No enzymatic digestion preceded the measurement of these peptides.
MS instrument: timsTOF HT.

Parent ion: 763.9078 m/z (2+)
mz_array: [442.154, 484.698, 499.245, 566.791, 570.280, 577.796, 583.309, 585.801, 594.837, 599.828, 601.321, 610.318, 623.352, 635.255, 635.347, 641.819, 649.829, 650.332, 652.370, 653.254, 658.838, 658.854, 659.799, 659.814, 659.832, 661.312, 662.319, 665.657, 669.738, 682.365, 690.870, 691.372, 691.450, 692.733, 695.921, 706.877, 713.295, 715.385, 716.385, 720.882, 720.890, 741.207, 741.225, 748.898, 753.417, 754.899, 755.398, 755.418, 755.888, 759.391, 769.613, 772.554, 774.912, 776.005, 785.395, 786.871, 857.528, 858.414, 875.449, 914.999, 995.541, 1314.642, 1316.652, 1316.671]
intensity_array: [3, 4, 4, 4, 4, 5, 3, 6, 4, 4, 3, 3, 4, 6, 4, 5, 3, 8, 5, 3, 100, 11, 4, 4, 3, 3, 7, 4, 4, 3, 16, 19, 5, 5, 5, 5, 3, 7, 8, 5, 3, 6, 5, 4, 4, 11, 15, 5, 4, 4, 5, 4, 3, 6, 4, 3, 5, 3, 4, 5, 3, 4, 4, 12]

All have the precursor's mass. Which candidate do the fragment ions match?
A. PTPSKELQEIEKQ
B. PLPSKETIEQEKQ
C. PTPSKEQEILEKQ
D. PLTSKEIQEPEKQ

B, i.e. PLPSKETIEQEKQ.

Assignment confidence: 0.99
Assignments: 661.312 y5 | 875.449 y7 | 566.791 y9++ | 610.318 y10++ | 1316.671 y11 | 658.838 y11++ | 715.385 y12++ | 652.370 b6 | 753.417 b7 | 995.541 b9 | 690.870 b12++ | 858.414 y7-NH3 | 649.829 y11-H2O++ | 650.332 y11-NH3++ | 706.877 y12-NH3++ | 635.347 b6-NH3 | 682.365 b12-NH3++ | 754.899 precursor-H2O++ | 755.398 precursor-NH3++ | 691.372 b12++ M+1